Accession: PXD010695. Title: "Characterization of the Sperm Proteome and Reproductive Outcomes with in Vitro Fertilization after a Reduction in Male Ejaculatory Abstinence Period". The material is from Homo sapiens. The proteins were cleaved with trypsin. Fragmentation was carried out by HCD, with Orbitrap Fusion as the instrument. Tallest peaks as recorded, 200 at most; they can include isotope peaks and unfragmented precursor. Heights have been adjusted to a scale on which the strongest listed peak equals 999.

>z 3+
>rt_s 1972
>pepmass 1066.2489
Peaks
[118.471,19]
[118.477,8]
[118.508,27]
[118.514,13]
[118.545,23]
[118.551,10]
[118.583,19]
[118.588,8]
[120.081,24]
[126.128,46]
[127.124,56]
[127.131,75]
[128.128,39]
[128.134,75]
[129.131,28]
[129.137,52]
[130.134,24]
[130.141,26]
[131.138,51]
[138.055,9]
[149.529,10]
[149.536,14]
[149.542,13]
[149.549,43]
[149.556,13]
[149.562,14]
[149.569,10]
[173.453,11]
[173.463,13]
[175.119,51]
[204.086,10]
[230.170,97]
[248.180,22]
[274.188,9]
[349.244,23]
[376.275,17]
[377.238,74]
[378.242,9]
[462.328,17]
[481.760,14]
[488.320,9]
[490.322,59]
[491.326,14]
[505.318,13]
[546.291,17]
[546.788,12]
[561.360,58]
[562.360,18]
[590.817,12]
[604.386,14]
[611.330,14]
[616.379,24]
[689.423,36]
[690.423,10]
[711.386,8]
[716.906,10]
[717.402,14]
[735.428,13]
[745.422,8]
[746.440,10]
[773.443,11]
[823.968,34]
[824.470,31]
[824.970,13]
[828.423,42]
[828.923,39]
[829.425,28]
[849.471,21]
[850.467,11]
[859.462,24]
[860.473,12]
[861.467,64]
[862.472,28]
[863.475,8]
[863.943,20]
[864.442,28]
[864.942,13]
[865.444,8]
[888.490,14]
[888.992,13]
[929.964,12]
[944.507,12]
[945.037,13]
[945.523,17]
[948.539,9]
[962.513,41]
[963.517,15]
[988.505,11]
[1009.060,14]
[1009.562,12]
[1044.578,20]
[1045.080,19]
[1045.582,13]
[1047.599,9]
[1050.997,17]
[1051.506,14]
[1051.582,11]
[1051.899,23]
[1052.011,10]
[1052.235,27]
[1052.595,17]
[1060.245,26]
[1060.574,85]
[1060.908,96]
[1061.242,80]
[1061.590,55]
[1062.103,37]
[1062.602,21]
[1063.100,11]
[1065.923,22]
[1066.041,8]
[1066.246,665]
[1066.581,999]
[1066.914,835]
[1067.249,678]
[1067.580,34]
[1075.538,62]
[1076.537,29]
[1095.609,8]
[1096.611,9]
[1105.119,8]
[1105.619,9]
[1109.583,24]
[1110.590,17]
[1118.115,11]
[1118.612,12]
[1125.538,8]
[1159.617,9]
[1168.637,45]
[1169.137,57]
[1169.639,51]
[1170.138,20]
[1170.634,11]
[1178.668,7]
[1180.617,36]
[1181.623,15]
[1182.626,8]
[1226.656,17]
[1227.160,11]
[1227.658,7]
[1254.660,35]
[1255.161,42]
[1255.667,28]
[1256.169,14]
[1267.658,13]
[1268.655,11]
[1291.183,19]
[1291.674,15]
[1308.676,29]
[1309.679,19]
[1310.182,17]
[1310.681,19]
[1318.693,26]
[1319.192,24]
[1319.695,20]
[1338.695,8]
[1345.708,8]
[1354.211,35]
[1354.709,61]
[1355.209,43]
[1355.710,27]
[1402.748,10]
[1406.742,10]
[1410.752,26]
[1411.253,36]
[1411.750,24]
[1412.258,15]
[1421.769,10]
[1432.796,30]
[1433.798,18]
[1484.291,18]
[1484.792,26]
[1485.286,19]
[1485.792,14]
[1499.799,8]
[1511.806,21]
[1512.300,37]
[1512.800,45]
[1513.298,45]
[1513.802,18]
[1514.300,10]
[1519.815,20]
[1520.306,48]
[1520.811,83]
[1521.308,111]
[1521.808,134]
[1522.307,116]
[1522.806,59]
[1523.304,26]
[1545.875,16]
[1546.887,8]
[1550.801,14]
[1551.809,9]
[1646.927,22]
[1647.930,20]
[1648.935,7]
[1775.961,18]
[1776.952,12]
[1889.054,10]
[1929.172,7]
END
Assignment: [TMT6plex]-FLAQGDTFAQLETLK[TMT6plex]SENEQTLVR, very strong
Mods: a TMT 6/10/11-plex tag on the N-terminus and a TMT 6/10/11-plex tag on K15
Formula: C136[13C]8H232N34[15N]2O45
Monoisotopic mass: 3195.7181 Da
Precursor mass error: +2.1 ppm
Share of listed intensity explained: 78%
Bonds covered: 22 of 23
Measured neutral mass: 3195.725 Da
Order not fixed by the main ion series: T21-L22
Peak identities:
m/z 120.081: imm(F)
m/z 126.128: reporter ion
m/z 127.124: reporter ion
m/z 127.131: reporter ion
m/z 128.128: reporter ion
m/z 128.134: reporter ion
m/z 129.131: reporter ion
m/z 129.137: reporter ion
m/z 130.134: reporter ion
m/z 130.141: reporter ion
m/z 131.138: reporter ion
m/z 175.119: y1
m/z 230.170: intact tag
m/z 274.188: y2
m/z 349.244: a1
m/z 377.238: b1
m/z 378.242: b1 13C
m/z 462.328: a2
m/z 488.320: y4
m/z 490.322: b2
m/z 491.326: b2 13C
m/z 561.360: b3
m/z 562.360: b3 13C
m/z 616.379: y5
m/z 689.423: b4
m/z 690.423: b4 13C
m/z 716.906: y10^2+
m/z 717.402: y10^2+ 13C
m/z 745.422: y6
m/z 746.440: b5
m/z 773.443: y11^2+
m/z 823.968: y12^2+
m/z 824.470: y12^2+ 13C
m/z 824.970: y12^2+ 13C2
m/z 859.462: y7
m/z 860.473: y7 13C
m/z 861.467: b6
m/z 862.472: b6 13C
m/z 863.475: b6 13C2
m/z 888.490: y13^2+
m/z 888.992: y13^2+ 13C
m/z 944.507: b7-H2O
m/z 945.037: y14^2+
m/z 962.513: b7
m/z 963.517: b7 13C
m/z 988.505: y8
m/z 1009.060: y15^2+
m/z 1009.562: y15^2+ 13C
m/z 1044.578: y16^2+
m/z 1045.080: y16^2+ 13C
m/z 1045.582: y16^2+ 13C2
m/z 1052.595: b15-H2O^2+
m/z 1060.245: precursor-H2O^3+
m/z 1060.574: precursor-NH3^3+
m/z 1060.908: precursor-NH3^3+ 13C
m/z 1061.242: precursor-NH3^3+ 13C2
m/z 1066.246: precursor^3+
m/z 1066.581: precursor^3+ 13C
m/z 1066.914: precursor^3+ 13C2
m/z 1067.249: precursor^3+ 13C3
m/z 1075.538: y9
m/z 1076.537: y9 13C
m/z 1096.611: b16-NH3^2+
m/z 1105.119: b16^2+
m/z 1105.619: b16^2+ 13C
m/z 1109.583: b8
m/z 1110.590: b8 13C
m/z 1118.115: y17^2+
m/z 1118.612: y17^2+ 13C
m/z 1168.637: y18^2+
m/z 1169.137: y18^2+ 13C
m/z 1169.639: y18^2+ 13C2
m/z 1170.138: y18^2+ 13C3
m/z 1180.617: b9
m/z 1181.623: b9 13C
m/z 1182.626: b9 13C2
m/z 1226.656: b18^2+
m/z 1227.160: b18^2+ 13C
m/z 1227.658: b18^2+ 13C2
m/z 1254.660: y20^2+
m/z 1255.161: y20^2+ 13C
m/z 1255.667: y20^2+ 13C2
m/z 1256.169: y20^2+ 13C3
m/z 1291.183: b19^2+
m/z 1291.674: b19^2+ 13C
m/z 1308.676: b10
m/z 1309.679: b10 13C
m/z 1310.681: b10 13C2
m/z 1318.693: y21^2+
m/z 1319.192: y21^2+ 13C
m/z 1319.695: y21^2+ 13C2
m/z 1354.211: y22^2+
m/z 1354.709: y22^2+ 13C
m/z 1355.209: y22^2+ 13C2
m/z 1355.710: y22^2+ 13C3
m/z 1410.752: y23^2+
m/z 1411.253: y23^2+ 13C
m/z 1411.750: y23^2+ 13C2
m/z 1412.258: y23^2+ 13C3
m/z 1421.769: b11
m/z 1432.796: y10
m/z 1433.798: y10 13C
m/z 1511.806: b23^2+
m/z 1512.300: b23^2+ 13C
m/z 1512.800: b23^2+ 13C2
m/z 1513.298: b23^2+ 13C3
m/z 1522.806: a12
m/z 1545.875: y11
m/z 1546.887: y11 13C
m/z 1550.801: b12
m/z 1551.809: b12 13C
m/z 1646.927: y12
m/z 1647.930: y12 13C
m/z 1648.935: y12 13C2
m/z 1775.961: y13
m/z 1776.952: y13 13C
m/z 1889.054: y14